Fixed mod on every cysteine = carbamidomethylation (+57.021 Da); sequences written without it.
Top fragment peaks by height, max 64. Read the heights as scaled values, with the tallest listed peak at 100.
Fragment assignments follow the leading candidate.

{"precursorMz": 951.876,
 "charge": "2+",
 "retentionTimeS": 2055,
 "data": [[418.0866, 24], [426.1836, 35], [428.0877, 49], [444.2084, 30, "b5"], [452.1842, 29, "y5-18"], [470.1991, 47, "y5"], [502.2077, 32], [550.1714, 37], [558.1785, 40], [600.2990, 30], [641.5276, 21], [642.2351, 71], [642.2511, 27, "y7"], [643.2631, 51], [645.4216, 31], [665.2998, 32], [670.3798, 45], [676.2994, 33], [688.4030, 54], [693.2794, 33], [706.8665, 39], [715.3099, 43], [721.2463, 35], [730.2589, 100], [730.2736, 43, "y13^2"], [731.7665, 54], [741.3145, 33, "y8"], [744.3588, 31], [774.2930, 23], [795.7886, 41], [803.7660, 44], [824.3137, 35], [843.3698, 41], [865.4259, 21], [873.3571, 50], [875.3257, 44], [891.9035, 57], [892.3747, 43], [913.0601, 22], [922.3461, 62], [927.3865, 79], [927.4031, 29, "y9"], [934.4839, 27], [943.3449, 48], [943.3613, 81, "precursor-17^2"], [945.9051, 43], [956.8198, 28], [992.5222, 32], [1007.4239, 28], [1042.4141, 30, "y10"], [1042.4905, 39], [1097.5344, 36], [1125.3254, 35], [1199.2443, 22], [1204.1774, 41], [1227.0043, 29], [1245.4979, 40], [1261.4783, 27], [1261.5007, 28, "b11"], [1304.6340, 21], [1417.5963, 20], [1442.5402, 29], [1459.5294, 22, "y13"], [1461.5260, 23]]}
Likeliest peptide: VGTGEPCCDWVGDEGAGH (confidence 90%)
Modified residues: only the fixed ones; Formula: C77H111N23O30S2; Calculated monoisotopic mass: 1901.7309 Da; Cleavages seen: 6 of 17; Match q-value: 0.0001; Taxon: Homo sapiens; Measured neutral mass: 1901.737 Da

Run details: Material from Homo sapiens was analysed. The sample: material: esophagogastric junction tissue. Cleaved with trypsin. Mass spectrometer used: autoflex.